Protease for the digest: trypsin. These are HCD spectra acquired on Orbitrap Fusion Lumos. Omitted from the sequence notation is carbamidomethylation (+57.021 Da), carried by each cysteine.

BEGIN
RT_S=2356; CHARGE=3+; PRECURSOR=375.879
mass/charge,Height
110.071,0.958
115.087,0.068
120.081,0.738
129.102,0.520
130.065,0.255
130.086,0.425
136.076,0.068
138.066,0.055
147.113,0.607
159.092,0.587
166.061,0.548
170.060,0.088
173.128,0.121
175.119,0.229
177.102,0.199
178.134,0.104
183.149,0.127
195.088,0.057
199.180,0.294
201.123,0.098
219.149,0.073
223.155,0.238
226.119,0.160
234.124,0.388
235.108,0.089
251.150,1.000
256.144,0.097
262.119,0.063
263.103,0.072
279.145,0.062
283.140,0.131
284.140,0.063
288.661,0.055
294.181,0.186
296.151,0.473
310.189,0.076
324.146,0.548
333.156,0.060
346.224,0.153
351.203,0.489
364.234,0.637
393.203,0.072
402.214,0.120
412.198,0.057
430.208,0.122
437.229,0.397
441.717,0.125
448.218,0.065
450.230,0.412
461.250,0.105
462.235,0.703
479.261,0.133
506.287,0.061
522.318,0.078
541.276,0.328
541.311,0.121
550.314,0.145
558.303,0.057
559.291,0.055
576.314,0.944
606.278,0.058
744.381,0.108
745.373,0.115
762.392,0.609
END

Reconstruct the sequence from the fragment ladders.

Neutral precursor mass: 1124.615 Da, from m/z 375.879 at charge 3+.

y series from the C-terminal end, starting value H2O + H+ (19.018):
y1 147.113: +128.095 = K
y2 294.181: +147.068 = F
y3 351.203: +57.022 = G
y4 479.261: +128.058 = Q
y5 576.314: +97.053 = P
y6 762.392: +186.078 = W
From the final y ion to the full peptide (MH+): 363.23 = a gap (residues unknown)

b series, read from the N-terminus, starting from a proton (1.007):
b? 364.234: +363.227 = a gap (residues unknown)
b? 550.314: +186.080 = W

These singly charged ions give only part of the sequence: {363.227}WPQGFK.

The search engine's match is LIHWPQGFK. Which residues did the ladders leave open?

LIH weighs 363.227, for the gap of 363.227.
Total: 1124.613 Da calculated, 1124.615 Da from the precursor.

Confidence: very strong, 99%
Fragment ions:
y1 147.113
y2 294.181
y3 351.203
y4 479.261
y5 576.314
y5++ 288.661
y6 762.392
y7++ 450.230
b3 364.234
b4 550.314
y1-H2O 129.102
y1-NH3 130.086
y4-H2O 461.250
y4-NH3 462.235
y5-NH3 559.291
y6-NH3 745.373
y7-NH3++ 441.717
b3-H2O 346.224
a2 199.180
a4 522.318
IH-CO internal 223.155
PQ internal 226.119
IH internal 251.150
WP-CO internal 256.144
PQG internal 283.140
WP internal 284.140
HW-CO internal 296.151
HW internal 324.146
QGF internal 333.156
WPQ internal 412.198
PQGF internal 430.208
IHW internal 437.229
imm. H 110.071
imm. F 120.081
imm. W 159.092